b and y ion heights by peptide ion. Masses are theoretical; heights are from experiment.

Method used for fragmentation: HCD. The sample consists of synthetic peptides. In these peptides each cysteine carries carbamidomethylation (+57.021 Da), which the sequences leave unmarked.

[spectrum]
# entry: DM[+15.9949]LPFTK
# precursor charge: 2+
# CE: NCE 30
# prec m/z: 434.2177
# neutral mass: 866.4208
147.113[16] <y1>
246.644[2] <y4++>
248.160[35] <y2>
263.070[75] <b2>
376.154[7] <b3>
376.704[1] <y6++>
395.229[15] <y3>
492.282[100] <y4>
605.366[61] <y5>

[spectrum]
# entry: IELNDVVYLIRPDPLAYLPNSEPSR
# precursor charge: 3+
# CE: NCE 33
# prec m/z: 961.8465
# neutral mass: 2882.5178
175.119[8] <y1>
243.134[100] <b2>
356.218[9] <b3>
359.204[40] <y3>
393.691[8] <y7++>
450.233[1] <y8++>
470.261[3] <b4>
488.246[3] <y4>
567.283[3] <y10++>
575.278[7] <y5>
585.288[10] <b5>
684.356[4] <b6>
689.321[6] <y6>
783.425[1] <b7>
786.374[76] <y7>
856.442[19] <y15++>
899.458[12] <y8>
912.984[14] <y16++>
946.488[1] <b8>
969.526[17] <y17++>
1051.057[51] <y18++>
1062.521[13] <y9>
1100.592[58] <y19++>
1133.559[8] <y10>
1150.126[26] <y20++>
1198.647[1] <b21++>
1207.639[20] <y21++>
1246.643[1] <y11>
1264.661[30] <y22++>
1321.203[27] <y23++>
1328.757[2] <b11>
1343.695[94] <y12>
1385.724[5] <y24++>
1540.837[2] <b13>
1555.775[10] <y14>

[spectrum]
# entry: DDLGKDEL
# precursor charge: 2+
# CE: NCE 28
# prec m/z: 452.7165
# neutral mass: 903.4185
132.102[19] <y1>
231.061[42] <b2>
337.690[10] <y6++>
344.145[3] <b3>
376.171[3] <y3>
401.167[3] <b4>
504.266[8] <y4>
561.288[100] <y5>
644.289[4] <b6>
674.372[49] <y6>
773.331[16] <b7>
789.399[3] <y7>

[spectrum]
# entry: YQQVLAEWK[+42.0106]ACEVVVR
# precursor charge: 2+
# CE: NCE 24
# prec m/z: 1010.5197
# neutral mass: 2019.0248
175.119[19] <y1>
274.187[15] <y2>
292.129[30] <b2>
373.256[24] <y3>
420.188[46] <b3>
472.324[12] <y4>
519.256[45] <b4>
601.367[10] <y5>
632.340[27] <b5>
703.377[19] <b6>
761.397[34] <y6>
832.435[78] <y7>
864.959[18] <y14++>
1002.540[58] <y8>
1018.499[13] <b8>
1188.619[91] <y9>
1259.642[9] <b10>
1317.662[75] <y10>
1388.699[100] <y11>
1501.783[72] <y12>
1600.852[24] <y13>
1728.910[12] <y14>
1746.852[3] <b14>

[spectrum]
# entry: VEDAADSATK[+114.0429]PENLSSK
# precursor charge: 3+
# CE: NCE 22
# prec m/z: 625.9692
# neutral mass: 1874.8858
229.118[30] <b2>
234.145[1] <y2>
321.177[2] <y3>
344.145[6] <b3>
387.703[8] <y7++>
415.182[2] <b4>
486.219[2] <b5>
508.772[6] <y8++>
548.304[1] <y5>
551.754[3] <b10++>
559.296[6] <y9++>
594.815[2] <y10++>
601.246[2] <b6>
638.331[5] <y11++>
695.844[7] <y12++>
731.363[13] <y13++>
759.316[2] <b8>
766.881[11] <y14++>
774.399[41] <y7>
824.395[100] <y15++>
860.363[1] <b9>
888.916[30] <y16++>
1016.537[4] <y8>
1102.501[1] <b10>
1117.585[4] <y9>
1188.622[1] <y10>

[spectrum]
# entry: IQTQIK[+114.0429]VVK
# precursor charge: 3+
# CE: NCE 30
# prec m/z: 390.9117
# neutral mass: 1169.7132
147.113[100] <y1>
242.150[70] <b2>
246.181[62] <y2>
343.198[17] <b3>
345.250[50] <y3>
465.293[6] <y7++>
471.256[16] <b4>
584.340[9] <b5>
587.388[69] <y4>
700.472[37] <y5>
828.530[11] <y6>

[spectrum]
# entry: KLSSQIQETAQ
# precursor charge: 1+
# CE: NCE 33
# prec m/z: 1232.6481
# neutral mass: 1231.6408
147.076[12] <y1>
329.218[17] <b3>
544.309[46] <b5>
576.262[9] <y5>
657.393[100] <b6>
785.452[58] <b7>
914.494[69] <b8>
1015.542[57] <b9>
1086.579[59] <b10>